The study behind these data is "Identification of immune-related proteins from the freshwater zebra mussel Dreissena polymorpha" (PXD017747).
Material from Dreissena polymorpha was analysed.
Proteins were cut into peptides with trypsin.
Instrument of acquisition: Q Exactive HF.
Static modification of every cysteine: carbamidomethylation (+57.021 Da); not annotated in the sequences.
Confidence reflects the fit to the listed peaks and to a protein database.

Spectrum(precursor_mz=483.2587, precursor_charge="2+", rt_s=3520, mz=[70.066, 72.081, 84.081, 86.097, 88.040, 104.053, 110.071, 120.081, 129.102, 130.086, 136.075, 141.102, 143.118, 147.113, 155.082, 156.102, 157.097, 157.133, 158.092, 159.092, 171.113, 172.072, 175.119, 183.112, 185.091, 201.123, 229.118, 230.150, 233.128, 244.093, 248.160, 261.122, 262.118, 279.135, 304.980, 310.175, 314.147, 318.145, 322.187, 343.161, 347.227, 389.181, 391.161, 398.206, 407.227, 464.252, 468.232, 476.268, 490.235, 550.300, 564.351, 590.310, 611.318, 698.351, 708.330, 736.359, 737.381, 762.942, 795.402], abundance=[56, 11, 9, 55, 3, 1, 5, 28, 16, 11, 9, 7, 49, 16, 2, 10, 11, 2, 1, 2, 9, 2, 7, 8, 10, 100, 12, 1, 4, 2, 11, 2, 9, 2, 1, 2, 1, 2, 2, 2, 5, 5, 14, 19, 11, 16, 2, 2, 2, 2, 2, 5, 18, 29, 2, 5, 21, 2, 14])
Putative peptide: GLPSFGPYK (secure)
Mods: none
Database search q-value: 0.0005
Protein: Dihydropyrimidine dehydrogenase [NADP(+)] (DPMN_064055, A0A9D4CCY5)
Protein positions: 875-883
Neutral mass: 964.503 Da
Stretches of unproven order: G1-L2
Assignments: {"y1": 147.11, "y2": 310.18, "y3": 407.23, "y4": 464.25, "y5": 611.32, "y6": 698.35, "y7": 795.40, "y7++": 398.21, "b2": 171.11, "y1-H2O": 129.10, "y1-NH3": 130.09, "a2": 143.12, "int GP": 155.08, "int PS-CO": 157.10, "int PS": 185.09, "int PY-CO": 233.13, "int PY": 261.12, "int GPY": 318.15, "int PSFG": 389.18, "imm P": 70.07, "imm K-NH3": 84.08, "imm L/I": 86.10, "imm F": 120.08, "imm Y": 136.08}
Looks chimeric with: DIFNEVTK [z=2] - b2 229.12, y2 248.16, y3 347.23, y4 476.27, y5 590.31, y6 737.38